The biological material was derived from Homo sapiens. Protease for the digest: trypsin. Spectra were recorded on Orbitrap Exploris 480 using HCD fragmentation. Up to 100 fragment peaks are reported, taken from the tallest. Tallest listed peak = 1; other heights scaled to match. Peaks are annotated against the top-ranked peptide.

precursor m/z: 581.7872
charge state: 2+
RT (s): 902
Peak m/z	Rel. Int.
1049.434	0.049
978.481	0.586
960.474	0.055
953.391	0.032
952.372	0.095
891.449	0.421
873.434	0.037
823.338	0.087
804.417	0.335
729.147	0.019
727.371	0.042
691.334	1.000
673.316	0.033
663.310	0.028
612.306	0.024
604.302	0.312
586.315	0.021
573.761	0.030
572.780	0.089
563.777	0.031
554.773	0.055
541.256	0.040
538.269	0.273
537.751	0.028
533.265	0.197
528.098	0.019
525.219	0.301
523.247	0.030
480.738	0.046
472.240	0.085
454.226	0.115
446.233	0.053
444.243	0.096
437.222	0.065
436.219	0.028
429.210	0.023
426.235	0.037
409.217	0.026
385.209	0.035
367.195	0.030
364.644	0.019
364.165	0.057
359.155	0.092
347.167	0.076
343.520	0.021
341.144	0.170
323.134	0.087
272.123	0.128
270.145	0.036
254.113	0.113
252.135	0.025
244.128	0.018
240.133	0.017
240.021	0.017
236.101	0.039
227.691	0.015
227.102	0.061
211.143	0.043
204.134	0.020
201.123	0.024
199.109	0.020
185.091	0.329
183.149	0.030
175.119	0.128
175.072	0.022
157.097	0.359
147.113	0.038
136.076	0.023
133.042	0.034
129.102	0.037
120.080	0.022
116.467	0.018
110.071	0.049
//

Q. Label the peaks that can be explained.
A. y(7) 691.334; y(10) 978.481; y(9) 891.449; a(2) 157.097; y(8) 804.417; b(2) 185.091; y(6) 604.302; y(11)^2 538.269; y(5) 533.265; b(4)-H2O 341.144; y(1) 175.119; b(3) 272.123; b(5)-H2O 454.226; b(3)-H2O 254.113; a(5) 444.243; b(4) 359.155; precursor-H2O^2 572.780; b(5) 472.240; y(3) 347.167; y(9)-H2O^2 437.222; y(10)-H2O 960.474; y(4) 446.233; y(10)-H2O^2 480.738; b(6)-H2O 541.256; b(10) 873.434; internal-PSSL 385.209; internal-SL 201.123; y(4)-NH3 429.210; internal-SS 175.072; a(3) 244.128

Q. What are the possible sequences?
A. SPSSLSASVGDR
Estimated probability: 0.99

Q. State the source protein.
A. Immunoglobulin kappa variable 1D-13 (IGKV1D-13, A0A0B4J2D9), residues 29 to 40; the same sequence is also encoded elsewhere (other genes: 8).